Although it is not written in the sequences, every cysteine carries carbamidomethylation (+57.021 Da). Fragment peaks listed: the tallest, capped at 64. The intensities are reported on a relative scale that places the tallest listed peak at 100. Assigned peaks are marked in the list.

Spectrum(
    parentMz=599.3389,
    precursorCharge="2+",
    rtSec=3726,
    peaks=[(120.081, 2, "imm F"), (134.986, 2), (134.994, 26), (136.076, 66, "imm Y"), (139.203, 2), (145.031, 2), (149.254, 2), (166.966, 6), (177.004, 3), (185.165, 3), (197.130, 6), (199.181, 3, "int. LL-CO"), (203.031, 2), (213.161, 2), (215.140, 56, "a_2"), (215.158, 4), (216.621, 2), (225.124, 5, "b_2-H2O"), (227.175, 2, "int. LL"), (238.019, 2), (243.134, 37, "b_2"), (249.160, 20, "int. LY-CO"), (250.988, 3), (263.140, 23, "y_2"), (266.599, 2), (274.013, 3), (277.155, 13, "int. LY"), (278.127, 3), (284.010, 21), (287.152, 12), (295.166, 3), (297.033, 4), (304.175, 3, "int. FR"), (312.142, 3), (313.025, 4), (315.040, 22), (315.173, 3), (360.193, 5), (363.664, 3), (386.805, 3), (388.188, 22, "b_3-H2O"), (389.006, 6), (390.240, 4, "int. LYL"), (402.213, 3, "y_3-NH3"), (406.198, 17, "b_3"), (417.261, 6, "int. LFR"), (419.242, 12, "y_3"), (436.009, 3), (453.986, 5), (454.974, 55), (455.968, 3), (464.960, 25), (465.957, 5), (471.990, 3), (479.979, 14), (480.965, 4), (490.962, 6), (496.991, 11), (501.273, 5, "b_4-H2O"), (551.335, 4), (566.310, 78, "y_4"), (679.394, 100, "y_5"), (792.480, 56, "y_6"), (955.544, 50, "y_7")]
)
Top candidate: ELYLLFRPF
P(correct): 0.99
Modifications: none
Share of listed intensity explained: 66%
Cleavages seen: 6 of 8
Measured neutral mass: 1196.663 Da
Order taken from the database: E1-L2, P8-F9

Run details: The sample was obtained from Homo sapiens. The spectra were recorded with HCD fragmentation.